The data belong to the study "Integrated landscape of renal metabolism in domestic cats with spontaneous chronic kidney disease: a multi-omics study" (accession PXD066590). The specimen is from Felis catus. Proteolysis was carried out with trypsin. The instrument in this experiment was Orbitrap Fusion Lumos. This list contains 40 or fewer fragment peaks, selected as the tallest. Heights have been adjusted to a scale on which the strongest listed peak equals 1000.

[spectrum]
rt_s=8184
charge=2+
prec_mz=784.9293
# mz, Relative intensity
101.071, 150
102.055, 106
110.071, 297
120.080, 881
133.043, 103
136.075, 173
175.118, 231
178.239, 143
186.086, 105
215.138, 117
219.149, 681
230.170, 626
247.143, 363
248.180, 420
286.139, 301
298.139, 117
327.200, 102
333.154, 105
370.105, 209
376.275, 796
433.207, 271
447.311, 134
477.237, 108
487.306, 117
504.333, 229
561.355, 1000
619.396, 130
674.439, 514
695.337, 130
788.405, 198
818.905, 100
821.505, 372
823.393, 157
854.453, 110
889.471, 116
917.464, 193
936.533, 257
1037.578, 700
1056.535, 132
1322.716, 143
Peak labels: 561.355 -> y3 | 120.080 -> immonium F | 376.275 -> y1 | 1037.578 -> y7 | 219.149 -> a2 | 230.170 -> tag ion | 674.439 -> y4 | 821.505 -> y5 | 247.143 -> b2 | 286.139 -> internal-VAD | 433.207 -> b4 | 936.533 -> y6 | 504.333 -> y2 | 101.071 -> immonium Q | 1322.716 -> y10 | 487.306 -> y2-NH3 | 477.237 -> internal-TDFL | 186.086 -> internal-GQ
Interpretation: FVADVTDFLGQK[+229.1629]
Chance of being right: 0.99
Other candidates: none
Bonds covered: 9 of 11
Source protein: Galectin-3-binding protein (LGALS3BP, A0ABI7Y9R3)
Protein positions: 507-518
Organism: Felis catus
Precursor neutral mass: 1567.844 Da
Residues whose order the peaks leave open: F1-V2, A3-D4